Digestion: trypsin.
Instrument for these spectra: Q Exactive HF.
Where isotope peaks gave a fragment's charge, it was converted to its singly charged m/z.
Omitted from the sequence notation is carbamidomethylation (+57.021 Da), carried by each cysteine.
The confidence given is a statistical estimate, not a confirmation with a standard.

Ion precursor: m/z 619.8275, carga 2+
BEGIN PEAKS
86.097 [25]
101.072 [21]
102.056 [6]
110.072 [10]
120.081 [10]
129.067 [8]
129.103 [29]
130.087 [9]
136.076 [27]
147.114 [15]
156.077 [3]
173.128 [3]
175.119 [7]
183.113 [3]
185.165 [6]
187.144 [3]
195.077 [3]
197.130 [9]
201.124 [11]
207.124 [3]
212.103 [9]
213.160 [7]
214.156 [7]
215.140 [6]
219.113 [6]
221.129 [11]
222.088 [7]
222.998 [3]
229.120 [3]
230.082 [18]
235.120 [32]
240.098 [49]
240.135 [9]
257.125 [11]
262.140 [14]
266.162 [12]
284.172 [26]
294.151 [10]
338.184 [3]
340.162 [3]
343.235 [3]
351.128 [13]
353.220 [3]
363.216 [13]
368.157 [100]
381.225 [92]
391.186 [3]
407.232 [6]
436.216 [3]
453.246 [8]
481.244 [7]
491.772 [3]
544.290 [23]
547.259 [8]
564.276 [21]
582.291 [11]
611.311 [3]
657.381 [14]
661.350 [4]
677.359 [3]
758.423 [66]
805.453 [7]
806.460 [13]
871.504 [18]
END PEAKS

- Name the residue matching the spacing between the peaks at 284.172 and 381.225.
  The residue mass of proline (P) is 97.053, which matches the gap of 97.053.

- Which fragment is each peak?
  * 147.11 = y1 +K
* 284.17 = y2 +H
* 381.23 = y3 +P
* 544.29 = y4 +Y
* 657.38 = y5 +L
* 758.42 = y6 +T
* 871.50 = y7 +I
* 240.10 = b2 +(-17.03)-QQ
* 368.16 = b3 +Q
* 481.24 = b4 +I
* 582.29 = b5 +T
* 129.10 = y1-H2O
* 130.09 = y1-NH3
* 266.16 = y2-H2O
* 363.22 = y3-H2O
* 491.77 = y8-NH3++
* 222.09 = b2-H2O
* 351.13 = b3-NH3
* 564.28 = b5-H2O
* 677.36 = b6-H2O
* 212.10 = a2
* 340.16 = a3
* 453.25 = a4
* 611.31 = prec-NH3++
* 187.14 = internal IT-CO
* 197.13 = internal IT-H2O
* 207.12 = internal PH-CO
* 215.14 = internal IT
* 235.12 = internal PH
* 257.13 = internal QQ
* 86.10 = imm(L/I)
* 101.07 = imm(Q)
* 110.07 = imm(H)
* 136.08 = imm(Y)

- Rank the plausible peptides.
    (-17.03)-QQQITLYPHK [99%]

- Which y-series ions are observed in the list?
  y1, y2, y3, y4, y5, y6 and y7.

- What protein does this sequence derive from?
  dolichyl-phosphate-mannose--protein mannosyltransferase (SMACR_06805, A0A8S8ZM15), residues 384 to 393.

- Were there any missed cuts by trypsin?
  None were missed.

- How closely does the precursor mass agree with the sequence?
  Expected m/z 619.8300; deviation -4.1 ppm.